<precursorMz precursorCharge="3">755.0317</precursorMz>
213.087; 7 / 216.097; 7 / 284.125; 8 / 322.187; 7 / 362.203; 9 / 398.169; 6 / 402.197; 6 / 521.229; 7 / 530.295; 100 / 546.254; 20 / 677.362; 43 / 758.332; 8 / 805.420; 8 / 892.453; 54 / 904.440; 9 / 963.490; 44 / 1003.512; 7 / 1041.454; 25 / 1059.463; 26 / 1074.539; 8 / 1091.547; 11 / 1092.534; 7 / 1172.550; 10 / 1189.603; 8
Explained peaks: y4 at 362.203; y6 +PA at 530.295; y7 +F at 677.362; y8 +Q at 805.420; y9 +S at 892.453; y10 +A at 963.490; y11 +Q at 1091.547; b4 at 402.197; b6 +GS at 546.254; b8 +PD at 758.332; b11 +AET at 1059.463; b12 +L at 1172.550; b11-H2O at 1041.454; b11-H2O++ at 521.229; internal PD at 213.087; internal SQ at 216.097; internal PDA at 284.125
What it could be:
* SKADGSPDAETLQASQFPASGAK 0.99
Modified residues: none; Backbone bonds with an ion: 11 of 22; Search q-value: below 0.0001; Protein match: DUF1513 domain-containing protein (CELE_K09E2.3, Q21392); Residues: 131-153; Measured neutral mass: 2262.073 Da

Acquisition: This sample is of Caenorhabditis elegans origin. Sample conditions: material: whole animals, neuronal proteins labelled by TurboID; genotype: pan-neuronal pkc-1(A160E) gain of function; pan-neuronal TurboID; time: young adult; extract: streptavidin-enriched proteins, total peptides. Protease used: trypsin. The peptide ions were fragmented by HCD; the mass spectrometer was Q Exactive HF.